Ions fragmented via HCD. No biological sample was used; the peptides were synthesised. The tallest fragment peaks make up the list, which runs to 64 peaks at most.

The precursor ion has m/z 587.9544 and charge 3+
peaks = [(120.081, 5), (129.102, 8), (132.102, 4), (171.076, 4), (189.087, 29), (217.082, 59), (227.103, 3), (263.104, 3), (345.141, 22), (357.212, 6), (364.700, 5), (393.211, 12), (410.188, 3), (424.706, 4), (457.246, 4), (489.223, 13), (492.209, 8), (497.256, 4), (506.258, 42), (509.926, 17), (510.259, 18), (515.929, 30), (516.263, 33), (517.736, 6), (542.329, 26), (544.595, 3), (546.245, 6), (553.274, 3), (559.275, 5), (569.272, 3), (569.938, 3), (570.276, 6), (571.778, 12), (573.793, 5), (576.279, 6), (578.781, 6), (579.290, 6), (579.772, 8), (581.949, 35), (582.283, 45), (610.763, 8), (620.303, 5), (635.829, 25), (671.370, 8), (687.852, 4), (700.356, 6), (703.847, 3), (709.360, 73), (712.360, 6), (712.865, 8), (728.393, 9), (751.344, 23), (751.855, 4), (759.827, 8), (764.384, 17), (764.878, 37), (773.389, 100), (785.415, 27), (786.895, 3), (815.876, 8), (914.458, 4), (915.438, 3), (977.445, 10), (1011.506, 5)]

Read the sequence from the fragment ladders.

Neutral precursor mass: 1760.841 Da, from m/z 587.9544 at charge 3+.

In the y series, reading runs from the C-terminus and begins at water plus a proton (19.018):
y1 132.102: +113.084 = L/I
y3 357.212: +225.110 = possibly P + Q (order not shown)
y5 542.329: +185.117 = possibly G + K (order not shown)
y6 671.370: +129.041 = E
y7 728.393: +57.023 = G
y8 785.415: +57.022 = G
y9 914.458: +129.043 = E
y10 1011.506: +97.048 = P
From the last y ion up to MH+: 750.34 = a gap, not read here

b ions, from the N-terminus, starting at a proton (1.007):
b2 217.082: +216.075 = possibly D + T, or E + S (order not shown)
b3 345.141: +128.059 = Q
b4 492.209: +147.068 = F
b5 620.303: +128.094 = K
b6 751.344: +131.041 = M
b8 977.445: +226.101 = possibly E + P (order not shown)

So far the sequence reads [gap 216.075]QFKMPEGGE[gap 185.117][gap 225.110]L, with masses in place of the unread parts. I and L are not distinguished.

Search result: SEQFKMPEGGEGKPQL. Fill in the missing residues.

216.075 Da is SE, whose residues add up to 216.075.
185.117 Da is GK, whose residues add up to 185.116.
225.110 Da is PQ, whose residues add up to 225.111.
The peptide's calculated mass is 1760.840 Da.

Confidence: 99%
Interpreted peaks: 773.389 y14++ | 709.360 y13++ | 217.082 b2+ | 582.283 prec-NH3+++ | 506.258 y10++ | 764.878 y14-NH3++ | 581.949 prec-H2O+++ | 516.263 y14+++ M+1 | 515.929 y14+++ | 189.087 a2+ | 785.415 y8+ | 542.329 y5+ | 635.829 y12++ | 751.344 b6+ | 345.141 b3+ | 764.384 y14-H2O++ | 489.223 b8++ | 393.211 y8++ | 571.778 y11++ | 977.445 b8+ | 728.393 y7+ | 610.763 b11++ | 815.876 b15++ | 492.209 b4+ | 671.370 y6+ | 546.245 b10++ | 357.212 y3+ | 517.736 b9++ | 700.356 y13-H2O++ | 364.700 y7++ | 1011.506 y10+ | 120.081 imm(F) | 620.303 b5+ | 132.102 y1+ | 424.706 b7++ | 497.256 y10-H2O++ | 751.855 b14++ | 914.458 y9+ | 227.103 PE internal